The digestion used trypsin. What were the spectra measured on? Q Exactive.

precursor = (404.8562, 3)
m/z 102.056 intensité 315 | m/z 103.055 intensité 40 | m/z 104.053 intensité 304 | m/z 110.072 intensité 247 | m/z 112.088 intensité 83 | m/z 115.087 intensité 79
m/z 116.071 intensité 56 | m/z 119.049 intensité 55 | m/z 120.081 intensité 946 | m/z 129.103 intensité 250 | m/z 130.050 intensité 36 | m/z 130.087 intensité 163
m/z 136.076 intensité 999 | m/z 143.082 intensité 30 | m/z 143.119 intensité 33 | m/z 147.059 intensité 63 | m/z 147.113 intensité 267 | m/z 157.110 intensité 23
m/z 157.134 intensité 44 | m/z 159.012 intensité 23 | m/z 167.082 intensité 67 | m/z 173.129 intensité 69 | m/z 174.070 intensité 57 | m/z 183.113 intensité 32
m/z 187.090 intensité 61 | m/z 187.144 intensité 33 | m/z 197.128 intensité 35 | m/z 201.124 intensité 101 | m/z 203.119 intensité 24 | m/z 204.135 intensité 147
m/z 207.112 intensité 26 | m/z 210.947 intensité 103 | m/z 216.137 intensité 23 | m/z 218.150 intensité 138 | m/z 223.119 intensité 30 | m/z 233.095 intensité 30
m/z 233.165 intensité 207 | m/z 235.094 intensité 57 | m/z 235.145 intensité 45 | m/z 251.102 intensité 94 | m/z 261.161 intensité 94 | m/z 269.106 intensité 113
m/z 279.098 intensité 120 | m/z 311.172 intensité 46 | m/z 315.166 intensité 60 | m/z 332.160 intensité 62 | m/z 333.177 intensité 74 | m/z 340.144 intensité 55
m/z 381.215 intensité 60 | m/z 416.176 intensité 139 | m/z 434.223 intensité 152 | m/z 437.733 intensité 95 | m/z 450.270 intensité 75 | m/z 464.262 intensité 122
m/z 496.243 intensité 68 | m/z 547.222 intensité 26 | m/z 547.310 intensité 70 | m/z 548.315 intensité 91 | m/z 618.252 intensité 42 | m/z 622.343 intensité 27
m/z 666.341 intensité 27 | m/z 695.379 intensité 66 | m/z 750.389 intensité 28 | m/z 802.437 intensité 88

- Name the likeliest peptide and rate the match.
    FMHMAVDYAK: 0.99

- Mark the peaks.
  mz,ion
104.05,imm. M
110.07,imm. H
120.08,imm. F
129.10,y1-H2O
130.09,y1-NH3
136.08,imm. Y
147.11,y1
201.12,y2-NH3
218.15,y2
251.10,int(DY-CO)
269.11,int(MH)
279.10,int(DY)
340.14,int(HMA)
381.22,y3
416.18,b3
496.24,y4
547.22,b4
618.25,b5
666.34,y6